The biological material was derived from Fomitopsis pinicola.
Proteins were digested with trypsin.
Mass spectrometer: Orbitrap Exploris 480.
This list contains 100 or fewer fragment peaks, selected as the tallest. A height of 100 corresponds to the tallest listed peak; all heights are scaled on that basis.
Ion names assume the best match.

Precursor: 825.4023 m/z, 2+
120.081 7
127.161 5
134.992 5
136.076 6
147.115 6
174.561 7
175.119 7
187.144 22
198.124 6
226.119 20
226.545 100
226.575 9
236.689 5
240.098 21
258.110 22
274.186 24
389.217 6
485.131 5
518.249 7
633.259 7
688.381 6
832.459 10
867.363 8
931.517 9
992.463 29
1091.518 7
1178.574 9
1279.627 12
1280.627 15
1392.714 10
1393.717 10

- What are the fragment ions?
  175.119 [y1] | 274.186 [y2] | 389.217 [y3] | 688.381 [y5] | 992.463 [y8] | 1091.518 [y9] | 1178.574 [y10] | 1279.627 [y11] | 1392.714 [y12] | 258.110 [b2] | 240.098 [b2-H2O] | 1280.627 [y11 iso1] | 1393.717 [y12 iso1]

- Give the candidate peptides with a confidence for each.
  1. EQLTSVGSC(cam)WIDVR, 99%